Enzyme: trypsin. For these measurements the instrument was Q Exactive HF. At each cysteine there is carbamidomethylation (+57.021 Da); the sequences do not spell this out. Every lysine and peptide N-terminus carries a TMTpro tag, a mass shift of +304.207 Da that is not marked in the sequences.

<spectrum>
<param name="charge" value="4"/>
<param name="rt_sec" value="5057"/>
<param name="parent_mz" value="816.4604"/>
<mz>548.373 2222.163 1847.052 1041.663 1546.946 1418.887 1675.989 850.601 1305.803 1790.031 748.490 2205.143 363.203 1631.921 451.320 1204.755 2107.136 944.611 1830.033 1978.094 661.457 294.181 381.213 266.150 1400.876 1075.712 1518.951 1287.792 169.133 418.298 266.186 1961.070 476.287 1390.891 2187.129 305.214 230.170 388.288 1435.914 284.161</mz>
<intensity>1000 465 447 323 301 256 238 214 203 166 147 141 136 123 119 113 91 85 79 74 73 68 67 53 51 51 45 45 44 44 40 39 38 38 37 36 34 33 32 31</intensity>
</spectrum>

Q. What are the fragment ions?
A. 451.320 y1 | 548.373 y2 | 661.457 y3 | 748.490 y4 | 944.611 y6 | 1041.663 y7 | 418.298 b1 | 850.601 b2 | 1075.712 b4 | 1204.755 b5 | 1305.803 b6 | 1418.887 b7 | 1546.946 b8 | 1675.989 b9 | 1790.031 b10 | 1847.052 b11 | 1978.094 b12 | 2107.136 b13 | 2222.163 b14 | 1287.792 b6-H2O | 1400.876 b7-H2O | 1830.033 b11-NH3 | 1961.070 b12-NH3 | 2205.143 b14-NH3 | 1390.891 a7 | 1518.951 a8 | 1631.921 prec(2+) | 266.150 internal-PVS-H2O | 284.161 internal-PVS | 294.181 internal-PPV | 381.213 internal-PPVS | 305.214 cleaved tag

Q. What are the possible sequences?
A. LKPQETLQENGMEDPPVSLPK (prob. 99%)

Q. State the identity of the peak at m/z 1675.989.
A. m/z 1675.989 corresponds to b9, i.e. the first 9 residues (LKPQETLQE), charge 1+.